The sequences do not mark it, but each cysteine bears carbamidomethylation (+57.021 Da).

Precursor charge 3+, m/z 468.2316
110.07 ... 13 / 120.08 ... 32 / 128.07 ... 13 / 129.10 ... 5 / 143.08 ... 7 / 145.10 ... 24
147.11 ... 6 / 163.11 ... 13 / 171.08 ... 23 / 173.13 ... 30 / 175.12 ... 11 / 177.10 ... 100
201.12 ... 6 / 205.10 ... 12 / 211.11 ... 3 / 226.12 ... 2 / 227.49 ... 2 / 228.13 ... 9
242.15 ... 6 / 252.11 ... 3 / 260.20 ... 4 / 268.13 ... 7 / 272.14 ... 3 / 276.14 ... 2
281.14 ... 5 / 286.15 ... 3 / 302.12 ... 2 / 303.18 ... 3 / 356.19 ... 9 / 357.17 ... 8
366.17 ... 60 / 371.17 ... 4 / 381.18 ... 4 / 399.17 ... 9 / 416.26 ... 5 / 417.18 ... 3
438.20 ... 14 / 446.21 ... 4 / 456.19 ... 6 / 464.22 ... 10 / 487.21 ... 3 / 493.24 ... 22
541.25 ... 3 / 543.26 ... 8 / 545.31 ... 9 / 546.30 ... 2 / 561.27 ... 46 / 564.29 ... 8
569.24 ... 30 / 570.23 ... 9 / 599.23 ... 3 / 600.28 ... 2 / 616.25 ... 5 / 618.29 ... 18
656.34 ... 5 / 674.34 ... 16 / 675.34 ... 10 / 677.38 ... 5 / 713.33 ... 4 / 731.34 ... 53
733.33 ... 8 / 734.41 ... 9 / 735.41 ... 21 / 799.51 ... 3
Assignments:
175.12 y1
303.18 y2
416.26 y3
545.31 y4
674.34 y5
487.21 b4
616.25 b5
286.15 y2-17
656.34 y5-18
226.12 b2-18
171.08 b3-18^2
599.23 b5-17
Top candidate: DKDQEIEELQR
Probability: 90%
Modifications: none
Elemental formula: C57H95N17O24
Precursor mass error: -0.4 ppm
Matched intensity: 11%
Bond coverage: 7 of 10
From protein: Periplakin (PPL, F1N2K8)

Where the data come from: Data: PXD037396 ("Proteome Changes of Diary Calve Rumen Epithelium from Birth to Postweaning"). The sample was taken from Bos taurus. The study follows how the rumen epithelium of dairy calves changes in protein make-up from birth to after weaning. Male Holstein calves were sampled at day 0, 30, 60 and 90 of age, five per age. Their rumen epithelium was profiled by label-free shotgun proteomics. Sample conditions: strain: Holstein; material: rumen epithelium. The enzyme used for digestion was trypsin. The measurements used Q Exactive HF as the mass spectrometer and HCD for fragmentation.